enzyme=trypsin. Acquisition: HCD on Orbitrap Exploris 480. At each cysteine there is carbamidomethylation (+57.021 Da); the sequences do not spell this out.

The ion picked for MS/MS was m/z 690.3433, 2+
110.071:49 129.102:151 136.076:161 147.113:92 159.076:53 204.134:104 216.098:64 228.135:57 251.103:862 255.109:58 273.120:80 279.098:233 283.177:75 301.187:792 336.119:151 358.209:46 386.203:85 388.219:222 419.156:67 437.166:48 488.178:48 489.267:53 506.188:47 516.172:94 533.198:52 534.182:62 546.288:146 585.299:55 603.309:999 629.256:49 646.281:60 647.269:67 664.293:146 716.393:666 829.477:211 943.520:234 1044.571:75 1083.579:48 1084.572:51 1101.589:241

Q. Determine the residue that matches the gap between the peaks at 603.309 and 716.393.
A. Gap of 113.084 observed, consistent with residue mass 113.084 for leucine or isoleucine (L/I).

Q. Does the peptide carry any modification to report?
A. No reportable modification.

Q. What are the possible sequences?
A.
1. DYGTNLIGGTSPGK (prob. 0.99)

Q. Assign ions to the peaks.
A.
603.309	y7
251.103	a2
301.187	y3
716.393	y8
1101.589	y12
943.520	y10
279.098	b2
388.219	y4
829.477	y9
136.076	imm(Y)
129.102	y1-H2O
336.119	b3
664.293	b6
546.288	y6
204.134	y2
147.113	y1
386.203	int. GTNL
273.120	int. GTN
283.177	y3-H2O
1044.571	y11
419.156	b4-H2O
647.269	b6-NH3
216.098	int. TN
534.182	b5-NH3
646.281	b6-H2O
255.109	int. GTN-H2O
228.135	int. NL
585.299	y7-H2O
489.267	y5
159.076	int. GT
533.198	b5-H2O
1084.572	y12-NH3
437.166	b4
1083.579	y12-H2O